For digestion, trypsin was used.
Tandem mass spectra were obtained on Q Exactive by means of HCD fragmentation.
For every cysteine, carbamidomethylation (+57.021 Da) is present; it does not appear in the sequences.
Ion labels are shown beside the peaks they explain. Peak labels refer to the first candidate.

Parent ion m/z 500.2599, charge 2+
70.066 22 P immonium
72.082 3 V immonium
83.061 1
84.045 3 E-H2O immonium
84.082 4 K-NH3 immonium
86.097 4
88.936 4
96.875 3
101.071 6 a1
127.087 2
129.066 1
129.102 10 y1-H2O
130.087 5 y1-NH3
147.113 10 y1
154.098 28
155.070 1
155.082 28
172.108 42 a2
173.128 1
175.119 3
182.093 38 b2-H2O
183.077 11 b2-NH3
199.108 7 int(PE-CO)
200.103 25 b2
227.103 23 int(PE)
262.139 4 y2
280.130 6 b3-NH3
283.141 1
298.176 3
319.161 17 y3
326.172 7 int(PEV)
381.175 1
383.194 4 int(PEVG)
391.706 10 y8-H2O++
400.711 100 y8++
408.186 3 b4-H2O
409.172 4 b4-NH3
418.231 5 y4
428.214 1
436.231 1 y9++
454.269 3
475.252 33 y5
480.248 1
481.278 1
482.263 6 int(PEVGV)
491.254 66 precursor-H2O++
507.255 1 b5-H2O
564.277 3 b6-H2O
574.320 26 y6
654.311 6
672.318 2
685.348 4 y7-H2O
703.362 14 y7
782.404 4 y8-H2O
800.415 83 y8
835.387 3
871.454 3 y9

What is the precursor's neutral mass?
998.505 Da, from (m/z − 1.00728) × 2.

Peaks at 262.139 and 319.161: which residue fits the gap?
Gap: 57.022 | Match: glycine (G) | Residue mass: 57.021

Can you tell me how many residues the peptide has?
Length: 10 residues.

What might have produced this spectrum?
QAPEVGVGDK (prob. 99%)

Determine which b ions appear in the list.
b2.

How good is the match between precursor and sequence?
+2.0 ppm, based on a calculated m/z of 500.2589.

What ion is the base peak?
The peak at m/z 400.711 is y8++: the last 8 residues (PEVGVGDK), charge 2+.

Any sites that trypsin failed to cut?
No.